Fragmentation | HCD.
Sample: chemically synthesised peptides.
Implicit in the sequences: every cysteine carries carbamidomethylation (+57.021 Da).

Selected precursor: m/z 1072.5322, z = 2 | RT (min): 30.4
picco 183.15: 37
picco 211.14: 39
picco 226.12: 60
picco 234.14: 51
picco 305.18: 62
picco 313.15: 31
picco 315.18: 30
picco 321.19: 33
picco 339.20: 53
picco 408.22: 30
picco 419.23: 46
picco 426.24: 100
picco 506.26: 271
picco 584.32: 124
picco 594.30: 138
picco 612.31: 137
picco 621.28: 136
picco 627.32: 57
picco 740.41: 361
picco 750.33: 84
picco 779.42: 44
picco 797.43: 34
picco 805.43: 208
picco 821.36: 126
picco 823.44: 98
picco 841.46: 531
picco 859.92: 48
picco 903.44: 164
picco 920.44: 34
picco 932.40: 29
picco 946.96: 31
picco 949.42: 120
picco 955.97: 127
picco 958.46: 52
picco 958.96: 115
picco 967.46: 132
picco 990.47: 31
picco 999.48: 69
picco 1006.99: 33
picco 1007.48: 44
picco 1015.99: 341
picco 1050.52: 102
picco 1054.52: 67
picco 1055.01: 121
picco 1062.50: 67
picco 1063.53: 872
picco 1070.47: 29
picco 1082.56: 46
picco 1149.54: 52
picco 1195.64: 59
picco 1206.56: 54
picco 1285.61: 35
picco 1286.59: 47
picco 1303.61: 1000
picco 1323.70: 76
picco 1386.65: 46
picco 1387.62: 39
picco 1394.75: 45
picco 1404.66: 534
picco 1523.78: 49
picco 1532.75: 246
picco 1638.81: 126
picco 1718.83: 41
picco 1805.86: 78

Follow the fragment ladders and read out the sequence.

In neutral form, the 2+ precursor at m/z 1072.5322 has a mass of 2143.050 Da.

y series, C-terminal end first, starting from the mass of water plus a proton (19.018):
y2 234.14: +215.12 = maybe K + S; order not shown
y3 305.18: +71.04 = A
y4 419.23: +114.05 = N
y5 506.26: +87.03 = S
y6 621.28: +115.02 = D
y7 750.33: +129.05 = E
y8 821.36: +71.03 = A
y9 949.42: +128.06 = Q
y10 1062.50: +113.08 = L/I
y11 1149.54: +87.04 = S
y12 1206.56: +57.02 = G
y13 1303.61: +97.05 = P
y14 1404.66: +101.05 = T
y15 1532.75: +128.09 = K
y16 1718.83: +186.08 = W
y17 1805.86: +87.03 = S
Step from the last y ion to MH+: 338.20 = unidentified residues

Here is the b series, read from the N-terminus and starting from a proton (1.007):
b2 211.14: +210.13 = maybe L/I + P; order not shown
b3 339.20: +128.06 = Q
b4 426.24: +87.04 = S
b5 612.31: +186.07 = W
b6 740.41: +128.10 = K
b7 841.46: +101.05 = T
b? 1082.56: +241.10 = unidentified residues
b? 1195.64: +113.08 = L/I
b? 1323.70: +128.06 = Q
b? 1394.75: +71.05 = A
b? 1523.78: +129.03 = E
b? 1638.81: +115.03 = D

These singly charged ions give only part of the sequence: [gap 210.13]QSWKTPGSLQAEDSNA[gap 215.12]. L stands for leucine or isoleucine, which have the same mass.

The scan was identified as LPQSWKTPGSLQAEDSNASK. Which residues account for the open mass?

LP weighs 210.137, for the gap of 210.13.
SK weighs 215.127, for the gap of 215.12.
Whole peptide: calculated 2143.055 Da, measured 2143.050.

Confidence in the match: 99%
Peak assignments:
183.15 a2
211.14 b2
226.12 int. PQ
234.14 y2
305.18 y3
313.15 int. PQS
315.18 int. WK
321.19 b3-H2O
339.20 b3
408.22 b4-H2O
419.23 y4
426.24 b4
506.26 y5
584.32 a5
594.30 b5-H2O
612.31 b5
621.28 y6
627.32 int. PQSWK
740.41 b6
750.33 y7
821.36 y8
823.44 b7-H2O
841.46 b7
859.92 y16 2+
903.44 y17 2+
920.44 b17 2+
932.40 y9-NH3
946.96 b18-H2O 2+
949.42 y9
955.97 b18 2+
958.46 y18-H2O 2+
958.96 y18-NH3 2+
967.46 y18 2+
990.47 b19-H2O 2+
999.48 b19 2+
1006.99 y19-H2O 2+
1007.48 y19-NH3 2+
1015.99 y19 2+
1062.50 y10
1063.53 parent-H2O 2+
1082.56 b10
1149.54 y11
1195.64 b11
1206.56 y12
1285.61 y13-H2O
1286.59 y13-NH3
1303.61 y13
1323.70 b12
1386.65 y14-H2O
1387.62 y14-NH3
1394.75 b13
1404.66 y14
1523.78 b14
1532.75 y15
1638.81 b15
1718.83 y16
1805.86 y17